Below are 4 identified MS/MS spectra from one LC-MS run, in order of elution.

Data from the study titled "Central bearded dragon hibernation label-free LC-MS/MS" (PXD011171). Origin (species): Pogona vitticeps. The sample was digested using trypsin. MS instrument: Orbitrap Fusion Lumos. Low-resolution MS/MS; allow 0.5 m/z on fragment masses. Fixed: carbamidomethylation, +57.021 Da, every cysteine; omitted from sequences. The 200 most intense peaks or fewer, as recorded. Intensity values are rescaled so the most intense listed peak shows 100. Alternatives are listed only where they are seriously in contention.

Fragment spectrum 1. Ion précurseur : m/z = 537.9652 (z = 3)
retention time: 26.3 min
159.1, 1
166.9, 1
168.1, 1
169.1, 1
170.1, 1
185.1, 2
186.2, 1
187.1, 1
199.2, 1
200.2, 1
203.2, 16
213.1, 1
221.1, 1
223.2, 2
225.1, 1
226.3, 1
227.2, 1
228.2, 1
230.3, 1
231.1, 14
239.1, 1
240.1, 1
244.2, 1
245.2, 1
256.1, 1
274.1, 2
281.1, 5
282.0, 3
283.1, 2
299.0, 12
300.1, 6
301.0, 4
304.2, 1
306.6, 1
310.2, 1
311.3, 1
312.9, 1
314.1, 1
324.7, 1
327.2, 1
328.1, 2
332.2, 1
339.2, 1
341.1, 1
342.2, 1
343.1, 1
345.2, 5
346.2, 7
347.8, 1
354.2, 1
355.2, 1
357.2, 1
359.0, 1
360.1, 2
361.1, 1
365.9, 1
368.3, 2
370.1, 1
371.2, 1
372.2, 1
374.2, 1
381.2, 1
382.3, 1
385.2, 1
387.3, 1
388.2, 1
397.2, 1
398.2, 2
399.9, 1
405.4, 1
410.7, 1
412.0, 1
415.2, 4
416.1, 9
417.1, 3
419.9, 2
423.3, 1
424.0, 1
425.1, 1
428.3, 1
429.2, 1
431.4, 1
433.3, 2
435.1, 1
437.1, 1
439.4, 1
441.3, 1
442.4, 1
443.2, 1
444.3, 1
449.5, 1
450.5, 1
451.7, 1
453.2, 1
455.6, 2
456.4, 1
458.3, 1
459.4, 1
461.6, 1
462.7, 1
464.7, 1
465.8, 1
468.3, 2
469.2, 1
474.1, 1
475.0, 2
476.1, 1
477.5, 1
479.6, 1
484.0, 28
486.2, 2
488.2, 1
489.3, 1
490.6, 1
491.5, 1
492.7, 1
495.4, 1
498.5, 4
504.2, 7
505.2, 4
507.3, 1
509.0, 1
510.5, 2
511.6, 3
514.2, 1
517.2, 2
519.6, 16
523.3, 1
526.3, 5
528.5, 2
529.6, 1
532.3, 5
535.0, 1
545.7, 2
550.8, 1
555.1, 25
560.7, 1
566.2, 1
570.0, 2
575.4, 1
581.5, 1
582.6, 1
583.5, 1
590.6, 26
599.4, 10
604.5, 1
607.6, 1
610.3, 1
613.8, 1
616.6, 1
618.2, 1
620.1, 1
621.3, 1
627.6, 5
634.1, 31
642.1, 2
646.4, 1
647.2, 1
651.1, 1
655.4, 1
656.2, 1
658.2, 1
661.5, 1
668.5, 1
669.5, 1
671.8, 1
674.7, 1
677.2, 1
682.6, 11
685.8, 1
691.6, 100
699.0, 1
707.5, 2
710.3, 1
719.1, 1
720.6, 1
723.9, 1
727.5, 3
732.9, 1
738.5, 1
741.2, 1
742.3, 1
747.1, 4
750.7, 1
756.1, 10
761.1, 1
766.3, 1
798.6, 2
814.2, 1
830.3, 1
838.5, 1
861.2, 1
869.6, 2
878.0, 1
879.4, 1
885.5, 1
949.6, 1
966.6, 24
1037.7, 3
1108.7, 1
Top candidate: TEN(deam)SAAAPAAKPKRAK
Certainty: 98%
Modifications: deamidation on N3
Protein match: Histone H1.0 (H1-0, A0A6J0T411)
Location: 2-17
Measured neutral mass: 1610.874 Da
Residues whose order the peaks leave open: P12-K16
Fragment annotation:
y5 599.4
y6 727.5
y7 798.6
y8 869.6
y9 966.6
y9++ 484.0
y10 1037.7
y10++ 519.6
y11++ 555.1
y12++ 590.6
y13++ 634.1
y14++ 691.6
y15++ 756.1
b2 231.1
b3 346.2
b5 504.2
y14-H2O++ 682.6
y15-H2O++ 747.1
b4-H2O 415.2
b4-NH3 416.1
b5-H2O 486.2
a2 203.2
b4-NH3 isotope 417.1

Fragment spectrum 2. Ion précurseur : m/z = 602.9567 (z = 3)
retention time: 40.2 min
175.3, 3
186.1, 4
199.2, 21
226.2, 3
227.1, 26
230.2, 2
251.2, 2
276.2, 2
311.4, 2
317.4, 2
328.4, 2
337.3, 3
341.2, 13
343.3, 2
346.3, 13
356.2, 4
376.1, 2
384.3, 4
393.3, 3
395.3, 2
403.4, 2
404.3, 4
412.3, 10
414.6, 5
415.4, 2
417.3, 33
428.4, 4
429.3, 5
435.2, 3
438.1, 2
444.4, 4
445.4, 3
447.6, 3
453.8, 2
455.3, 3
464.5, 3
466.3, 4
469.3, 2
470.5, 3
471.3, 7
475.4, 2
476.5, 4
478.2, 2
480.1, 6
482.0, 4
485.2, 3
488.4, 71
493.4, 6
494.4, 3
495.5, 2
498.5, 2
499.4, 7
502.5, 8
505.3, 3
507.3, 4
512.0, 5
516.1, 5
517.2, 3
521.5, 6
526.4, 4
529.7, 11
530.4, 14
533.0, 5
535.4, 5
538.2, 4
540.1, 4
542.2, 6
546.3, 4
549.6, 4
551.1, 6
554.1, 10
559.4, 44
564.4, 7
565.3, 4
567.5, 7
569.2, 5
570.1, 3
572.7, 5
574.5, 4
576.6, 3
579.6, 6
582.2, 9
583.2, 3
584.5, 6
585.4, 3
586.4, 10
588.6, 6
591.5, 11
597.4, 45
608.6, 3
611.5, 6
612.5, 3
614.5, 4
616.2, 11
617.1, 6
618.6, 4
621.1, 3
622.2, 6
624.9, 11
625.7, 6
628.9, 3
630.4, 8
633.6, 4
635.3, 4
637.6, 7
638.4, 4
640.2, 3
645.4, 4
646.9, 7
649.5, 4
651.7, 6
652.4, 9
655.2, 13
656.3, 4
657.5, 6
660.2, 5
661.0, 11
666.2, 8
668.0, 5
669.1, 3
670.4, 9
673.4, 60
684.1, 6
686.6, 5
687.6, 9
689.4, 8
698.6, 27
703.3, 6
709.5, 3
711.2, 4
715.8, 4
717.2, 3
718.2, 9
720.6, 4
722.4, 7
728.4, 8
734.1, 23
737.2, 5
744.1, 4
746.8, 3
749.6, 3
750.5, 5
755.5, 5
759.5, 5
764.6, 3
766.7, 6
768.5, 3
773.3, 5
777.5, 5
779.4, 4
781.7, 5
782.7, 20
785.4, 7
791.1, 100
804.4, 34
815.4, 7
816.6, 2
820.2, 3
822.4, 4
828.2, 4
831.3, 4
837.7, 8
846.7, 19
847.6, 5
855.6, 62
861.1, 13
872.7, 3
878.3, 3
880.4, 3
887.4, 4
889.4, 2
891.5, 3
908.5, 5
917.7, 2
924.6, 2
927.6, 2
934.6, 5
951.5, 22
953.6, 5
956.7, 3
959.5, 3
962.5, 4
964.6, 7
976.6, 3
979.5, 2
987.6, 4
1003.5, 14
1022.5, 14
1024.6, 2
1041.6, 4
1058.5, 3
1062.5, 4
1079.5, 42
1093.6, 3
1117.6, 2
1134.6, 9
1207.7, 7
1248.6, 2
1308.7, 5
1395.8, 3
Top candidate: PENASTKGAFMNAAAGNR
Certainty: 99%
Modifications: none
Protein match: T-complex protein 1 subunit delta (CCT4, A0A6J0TJ35)
Location: 113-130
Measured neutral mass: 1805.848 Da
Residues whose order the peaks leave open: G16-R18
Fragment annotation:
y3 346.3
y4 417.3
y5 488.4
y6 559.4
y7 673.4
y8 804.4
y9 951.5
y10 1022.5
y11 1079.5
y12 1207.7
y13 1308.7
y13++ 655.2
y14 1395.8
y14++ 698.6
y15++ 734.1
y16++ 791.1
y17++ 855.6
b2 227.1
b3 341.2
b4 412.3
b7 728.4
b8 785.4
b10 1003.5
b10++ 502.5
b11 1134.6
b12 1248.6
b12++ 624.9
y14-H2O++ 689.4
y17-H2O++ 846.7
a2 199.2

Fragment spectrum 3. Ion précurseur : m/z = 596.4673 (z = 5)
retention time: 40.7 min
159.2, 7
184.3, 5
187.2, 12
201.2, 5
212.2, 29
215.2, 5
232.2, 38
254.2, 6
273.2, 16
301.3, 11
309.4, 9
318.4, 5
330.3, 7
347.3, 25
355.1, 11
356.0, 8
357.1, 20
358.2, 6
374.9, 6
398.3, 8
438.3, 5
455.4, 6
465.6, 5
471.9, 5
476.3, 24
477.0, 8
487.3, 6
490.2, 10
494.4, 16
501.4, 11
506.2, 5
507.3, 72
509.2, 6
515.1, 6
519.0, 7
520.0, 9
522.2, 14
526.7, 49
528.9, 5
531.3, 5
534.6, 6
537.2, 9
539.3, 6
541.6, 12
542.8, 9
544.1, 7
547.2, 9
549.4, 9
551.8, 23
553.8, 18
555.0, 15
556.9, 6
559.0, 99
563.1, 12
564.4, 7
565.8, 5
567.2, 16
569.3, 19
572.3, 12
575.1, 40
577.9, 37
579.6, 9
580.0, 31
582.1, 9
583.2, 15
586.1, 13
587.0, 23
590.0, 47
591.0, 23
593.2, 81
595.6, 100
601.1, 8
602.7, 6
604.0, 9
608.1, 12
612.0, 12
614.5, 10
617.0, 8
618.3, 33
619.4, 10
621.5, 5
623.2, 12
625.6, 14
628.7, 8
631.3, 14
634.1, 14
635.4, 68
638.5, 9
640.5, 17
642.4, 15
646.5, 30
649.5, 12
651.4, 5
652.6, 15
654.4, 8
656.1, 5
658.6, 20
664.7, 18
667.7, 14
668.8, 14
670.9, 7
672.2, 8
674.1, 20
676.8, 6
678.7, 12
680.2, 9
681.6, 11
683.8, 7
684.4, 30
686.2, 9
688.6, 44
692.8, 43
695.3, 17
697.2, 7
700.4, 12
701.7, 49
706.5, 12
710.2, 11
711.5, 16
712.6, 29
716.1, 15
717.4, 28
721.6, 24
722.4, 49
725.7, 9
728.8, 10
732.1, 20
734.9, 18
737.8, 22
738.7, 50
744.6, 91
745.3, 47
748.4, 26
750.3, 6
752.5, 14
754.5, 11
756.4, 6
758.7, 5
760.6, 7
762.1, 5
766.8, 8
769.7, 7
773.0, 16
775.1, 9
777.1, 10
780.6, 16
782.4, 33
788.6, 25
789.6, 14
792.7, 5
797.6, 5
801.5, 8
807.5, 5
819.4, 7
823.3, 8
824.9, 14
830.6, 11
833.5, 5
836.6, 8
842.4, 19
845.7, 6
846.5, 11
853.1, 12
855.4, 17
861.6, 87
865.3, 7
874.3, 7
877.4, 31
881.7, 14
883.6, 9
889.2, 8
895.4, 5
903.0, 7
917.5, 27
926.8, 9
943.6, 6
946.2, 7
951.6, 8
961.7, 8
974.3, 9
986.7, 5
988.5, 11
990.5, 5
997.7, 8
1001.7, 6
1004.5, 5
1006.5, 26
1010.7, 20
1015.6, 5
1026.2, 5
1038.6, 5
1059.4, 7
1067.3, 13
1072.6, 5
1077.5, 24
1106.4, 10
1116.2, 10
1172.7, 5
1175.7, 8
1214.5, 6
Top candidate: PNWGGGAKCGACGKTVYHAEEIQCN(deam)GR
Certainty: 98%
Modifications: deamidation on N25
Protein match: Cysteine and glycine-rich protein 3 (CSRP3, A0A6J0SQ70)
Location: 2-28
Measured neutral mass: 2977.300 Da
Residues whose order the peaks leave open: P1-N2, K8-C9, A11-K14, T15-Y17, G26-R27
Fragment annotation:
y2 232.2
y3 347.3
y4 507.3
y5 635.4
y6 748.4
y7 877.4
y8 1006.5
y9 1077.5
y10 1214.5
y13+++ 526.7
y17++ 997.7
y18++ 1026.2
b2 212.2
b3 398.3
b4 455.4
b6 569.3
b7 640.5
b18++ 951.6
b21++ 1116.2
b21+++ 744.6
b22+++ 782.4
a2 184.3
b14++ or b20+++ 701.7
prec-H2O^5 593.2
imm. W 159.2

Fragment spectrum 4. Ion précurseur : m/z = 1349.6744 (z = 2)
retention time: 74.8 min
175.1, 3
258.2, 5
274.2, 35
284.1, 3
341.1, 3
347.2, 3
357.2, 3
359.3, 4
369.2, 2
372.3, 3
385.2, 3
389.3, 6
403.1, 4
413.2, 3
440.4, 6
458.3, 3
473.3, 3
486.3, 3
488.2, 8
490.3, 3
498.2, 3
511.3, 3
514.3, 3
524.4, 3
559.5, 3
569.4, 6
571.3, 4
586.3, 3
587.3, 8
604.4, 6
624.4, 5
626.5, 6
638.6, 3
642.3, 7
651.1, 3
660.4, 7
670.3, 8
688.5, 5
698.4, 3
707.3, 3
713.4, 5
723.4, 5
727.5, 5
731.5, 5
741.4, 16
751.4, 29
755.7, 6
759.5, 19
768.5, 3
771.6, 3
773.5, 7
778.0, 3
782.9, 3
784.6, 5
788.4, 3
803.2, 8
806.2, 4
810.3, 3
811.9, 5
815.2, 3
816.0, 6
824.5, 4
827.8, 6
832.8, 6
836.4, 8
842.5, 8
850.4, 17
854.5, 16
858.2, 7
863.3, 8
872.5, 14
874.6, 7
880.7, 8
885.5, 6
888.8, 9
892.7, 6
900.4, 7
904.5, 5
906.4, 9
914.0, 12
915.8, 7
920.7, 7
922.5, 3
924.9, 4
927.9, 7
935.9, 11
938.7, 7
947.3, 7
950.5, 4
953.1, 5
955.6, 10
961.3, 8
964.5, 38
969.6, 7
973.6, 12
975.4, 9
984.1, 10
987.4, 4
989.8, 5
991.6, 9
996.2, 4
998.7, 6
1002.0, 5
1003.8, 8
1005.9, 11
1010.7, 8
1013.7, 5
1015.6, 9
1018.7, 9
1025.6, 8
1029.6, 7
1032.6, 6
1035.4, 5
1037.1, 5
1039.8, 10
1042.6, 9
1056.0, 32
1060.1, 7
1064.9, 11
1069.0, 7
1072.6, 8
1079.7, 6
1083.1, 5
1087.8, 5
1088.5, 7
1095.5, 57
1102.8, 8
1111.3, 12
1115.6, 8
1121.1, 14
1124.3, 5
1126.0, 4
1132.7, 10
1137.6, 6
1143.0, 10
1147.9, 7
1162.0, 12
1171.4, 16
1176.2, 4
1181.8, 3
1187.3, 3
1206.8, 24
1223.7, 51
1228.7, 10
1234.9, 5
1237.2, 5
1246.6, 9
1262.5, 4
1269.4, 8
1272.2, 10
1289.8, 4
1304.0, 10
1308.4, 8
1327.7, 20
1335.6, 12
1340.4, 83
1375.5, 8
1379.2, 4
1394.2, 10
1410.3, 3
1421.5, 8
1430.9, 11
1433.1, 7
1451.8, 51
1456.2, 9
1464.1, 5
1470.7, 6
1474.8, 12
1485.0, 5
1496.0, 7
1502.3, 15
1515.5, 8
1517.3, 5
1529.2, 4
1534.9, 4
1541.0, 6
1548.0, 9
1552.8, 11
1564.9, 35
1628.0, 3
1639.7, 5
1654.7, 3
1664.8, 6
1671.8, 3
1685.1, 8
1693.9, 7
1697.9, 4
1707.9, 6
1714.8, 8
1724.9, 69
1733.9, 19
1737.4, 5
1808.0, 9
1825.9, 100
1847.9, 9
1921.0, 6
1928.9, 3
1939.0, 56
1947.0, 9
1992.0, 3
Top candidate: VGEATETALTCLVEKMNVFNTDVR isolated at M+1
Certainty: 90%
Modifications: only the fixed ones
Protein match: Calcium-transporting ATPase (ATP2A1, A0ABM5GSL3)
Location: 437-460
Measured neutral mass: 2697.334 Da (M+1 peak)
Residues whose order the peaks leave open: V1-E3, V13-E14, V23-R24
Fragment annotation:
y2 274.2
y3 389.3
y4 490.3
y5 604.4
y6 751.4
y7 850.4
y8 964.5
y9 1095.5
y10 1223.7
y12 1451.8
y13 1564.9
y14 1724.9
y15 1825.9
y16 1939.0
y17++ 1005.9
y18++ 1056.0
y20++ 1171.4
y21++ 1206.8
b4 357.2
b5 458.3
b8 759.5
b9 872.5
b10 973.6
b12 1246.6
b14 1474.8
b16 1733.9
b17 1847.9
b18 1947.0
y4-NH3 473.3
y5-H2O 586.3
y14-NH3 1707.9
y15-H2O 1808.0
y16-H2O 1921.0
y17-H2O 1992.0
b6-H2O 569.4
b7-H2O 670.3
b8-H2O 741.4
b9-H2O 854.5
b10-H2O 955.6
b11-H2O 1115.6
b12-H2O 1228.7
b13-H2O 1327.7
b18-H2O 1928.9
a3 258.2
a7 660.4
prec-H2O++ 1340.4